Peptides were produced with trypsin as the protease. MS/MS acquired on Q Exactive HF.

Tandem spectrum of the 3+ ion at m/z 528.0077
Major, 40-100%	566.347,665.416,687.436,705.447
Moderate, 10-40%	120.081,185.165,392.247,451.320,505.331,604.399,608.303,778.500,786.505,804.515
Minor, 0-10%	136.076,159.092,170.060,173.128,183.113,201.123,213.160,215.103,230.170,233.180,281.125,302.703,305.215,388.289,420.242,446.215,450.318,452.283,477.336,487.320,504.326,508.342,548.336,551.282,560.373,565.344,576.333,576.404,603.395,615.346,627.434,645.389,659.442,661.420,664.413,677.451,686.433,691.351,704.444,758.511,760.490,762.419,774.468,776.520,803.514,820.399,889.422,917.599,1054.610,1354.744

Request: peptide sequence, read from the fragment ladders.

Precursor at m/z 528.0077 and 3+, hence neutral mass 1581.001 Da.

y series | from C-terminus | start H2O + H+ (19.018):
y1 451.320: +432.302 = K(+304.21)
y2 566.347: +115.027 = D
y3 665.416: +99.069 = V
y4 778.500: +113.084 = L/I
How far from the last y ion to MH+? 803.51 = an unassigned stretch

For the b series, read from the N-terminus and start from a proton (1.007):
b1 392.247: +391.240 = S with the terminal +304.21
b2 505.331: +113.084 = L/I
b3 604.399: +99.068 = V
b4 705.447: +101.048 = T
b5 804.515: +99.068 = V
b6 917.599: +113.084 = L/I
From the last b ion up to MH+ less water: 646.40 = an unassigned stretch

Peptide matched to the spectrum: (tmtpro)-SIVTVLVDK(tmtpro), computed mass 1581.000 Da. Caveat: nothing in these steps tells L from I.

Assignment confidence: very high, 99%
Interpreted peaks:
m/z 173.128: int(VT-CO)
m/z 183.113: int(VT-H2O)
m/z 185.165: int(IV-CO)
m/z 201.123: int(VT)
m/z 213.160: int(IV)
m/z 215.103: int(VD)
m/z 305.215: intact tag
m/z 392.247: b1
m/z 451.320: y1
m/z 477.336: a2
m/z 487.320: b2-H2O
m/z 505.331: b2
m/z 548.336: y2-H2O
m/z 566.347: y2
m/z 576.404: a3
m/z 604.399: b3
m/z 665.416: y3
m/z 677.451: a4
m/z 687.436: b4-H2O
m/z 705.447: b4
m/z 760.490: y4-H2O
m/z 776.520: a5
m/z 778.500: y4
m/z 786.505: b5-H2O
m/z 804.515: b5
m/z 917.599: b6